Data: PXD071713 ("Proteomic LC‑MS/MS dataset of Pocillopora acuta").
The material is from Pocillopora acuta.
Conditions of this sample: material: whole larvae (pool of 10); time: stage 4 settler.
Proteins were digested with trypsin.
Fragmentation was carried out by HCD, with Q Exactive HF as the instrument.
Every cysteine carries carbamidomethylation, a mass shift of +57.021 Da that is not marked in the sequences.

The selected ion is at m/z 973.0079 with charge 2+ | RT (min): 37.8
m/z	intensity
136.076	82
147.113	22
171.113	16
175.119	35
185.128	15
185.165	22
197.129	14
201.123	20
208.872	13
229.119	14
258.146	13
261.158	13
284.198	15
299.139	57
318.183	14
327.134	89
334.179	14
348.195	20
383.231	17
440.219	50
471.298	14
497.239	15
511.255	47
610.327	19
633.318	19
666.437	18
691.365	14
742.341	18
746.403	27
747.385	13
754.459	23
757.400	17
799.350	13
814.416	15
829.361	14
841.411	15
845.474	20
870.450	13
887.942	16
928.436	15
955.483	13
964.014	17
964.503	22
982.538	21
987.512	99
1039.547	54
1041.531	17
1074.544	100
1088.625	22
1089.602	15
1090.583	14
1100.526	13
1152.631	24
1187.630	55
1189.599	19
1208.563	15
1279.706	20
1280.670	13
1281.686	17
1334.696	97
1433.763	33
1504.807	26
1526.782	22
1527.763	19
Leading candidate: VAFTGSTEIGHVIMQAAGR
Certainty: good
Mods: none | Chemical formula: C84H137N25O26S | Monoisotopic mass: 1943.9887 Da | Error: +6.4 ppm | Cleavages seen: 11 of 18 | Observed mass: 1944.001 Da
Annotated peaks: [(175.119, "y1"), (633.318, "y6"), (746.403, "y7"), (845.474, "y8"), (982.538, "y9"), (1039.547, "y10"), (1152.631, "y11"), (1281.686, "y12"), (1526.782, "y15"), (814.416, "y16^2+"), (887.942, "y17^2+"), (171.113, "b2"), (318.183, "b3"), (1100.526, "b11"), (964.014, "p-18^2+"), (964.503, "p-17^2+")]
Probable co-eluting peptide: YYIAVFLSPAQSDDKVK/2 at m/z 972.51, with y1 147.113, b2 327.134, b3 440.219, b4 511.255, b5 610.327, y6 691.365, b6 757.400, y9 987.512, y10 1074.544, y11 1187.630, y12 1334.696, y13 1433.763, y14 1504.807